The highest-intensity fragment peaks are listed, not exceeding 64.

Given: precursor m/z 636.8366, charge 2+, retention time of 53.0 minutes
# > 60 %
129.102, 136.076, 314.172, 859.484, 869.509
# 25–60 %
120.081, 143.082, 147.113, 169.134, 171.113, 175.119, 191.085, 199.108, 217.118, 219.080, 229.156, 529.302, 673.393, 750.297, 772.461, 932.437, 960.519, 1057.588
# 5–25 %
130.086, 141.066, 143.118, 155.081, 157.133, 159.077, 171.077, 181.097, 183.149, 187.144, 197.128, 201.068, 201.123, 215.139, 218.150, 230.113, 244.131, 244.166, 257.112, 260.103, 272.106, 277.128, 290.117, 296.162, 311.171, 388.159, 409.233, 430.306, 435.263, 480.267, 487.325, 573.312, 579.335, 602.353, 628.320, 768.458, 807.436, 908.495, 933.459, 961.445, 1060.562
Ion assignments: y1 +K 147.113, y4 +GLL 430.306, y5 +G 487.325, y6 +N[+0.9840] 602.353, y7 +A 673.393, y8 +V 772.461, y9 +P 869.509, y9^2+ 435.263, b2 +MS 219.080, b3 +A 290.117, y1-H2O 129.102, y1-NH3 130.086, b2-H2O 201.068, b3-H2O 272.106, a2 191.085, parent-NH3^2+ 628.320, internal NPV 311.171
Best hit: MSANPVAN[+0.9840]GGLLK
Confidence: 0.50
Other candidates: MSANPVAN[+0.9840]GGLIK (prob. 0.50)
The I/L forms fit the peaks equally well.

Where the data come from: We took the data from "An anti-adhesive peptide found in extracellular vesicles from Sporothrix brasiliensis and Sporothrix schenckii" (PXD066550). The sample is from Sporothrix sp. EVs lyophilized, bead-lysed in 8 M urea, reduced (DTT), alkylated (iodoacetamide), trypsin-digested, stage-tip desalted; nanoLC C18 90-min gradient on Orbitrap Exploris 480, DDA with HCD. Protease used: trypsin. Instrument used: Orbitrap Exploris 480. Fragmentation used: HCD.